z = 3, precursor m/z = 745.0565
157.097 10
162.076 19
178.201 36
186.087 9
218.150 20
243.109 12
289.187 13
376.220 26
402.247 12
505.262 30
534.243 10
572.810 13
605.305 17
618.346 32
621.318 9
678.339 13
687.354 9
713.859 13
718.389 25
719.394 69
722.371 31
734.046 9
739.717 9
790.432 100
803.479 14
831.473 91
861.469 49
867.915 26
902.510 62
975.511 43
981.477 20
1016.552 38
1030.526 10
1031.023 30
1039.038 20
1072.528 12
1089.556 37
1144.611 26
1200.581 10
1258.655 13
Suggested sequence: GVYERILANQNNAATLESAKA - confident
Share of listed intensity explained: 83%
Backbone bonds with an ion: 16 of 20
Species: Physcomitrium patens
Precursor neutral mass: 2232.148 Da
Order not shown by the fragments: G1-V2, Y3-R5, K20-A21
Interpreted peaks: 218.150 (y2), 289.187 (y3), 376.220 (y4), 505.262 (y5), 618.346 (y6), 719.394 (y7), 790.432 (y8), 861.469 (y9), 975.511 (y10), 1089.556 (y11), 1039.038 (y19 2+), 157.097 (b2), 605.305 (b5), 718.389 (b6), 831.473 (b7), 902.510 (b8), 1016.552 (b9), 1144.611 (b10), 572.810 (b10 2+), 1258.655 (b11), 722.371 (b13 2+), 1072.528 (y11-NH3), 1200.581 (y12-NH3), 1030.526 (y19-NH3 2+), 621.318 (b11-NH3 2+), 678.339 (b12-NH3 2+), 713.859 (b13-NH3 2+), 803.479 (a7), 186.087 (internal AN), 243.109 (internal NQ)

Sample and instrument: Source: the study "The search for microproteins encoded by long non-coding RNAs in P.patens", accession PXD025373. The material is from Physcomitrium patens. Sample details: material: gametophore; extract: endogenous peptides. No protease digestion was performed before the peptides were measured. Fragment spectra were generated by HCD and measured on Q Exactive HF.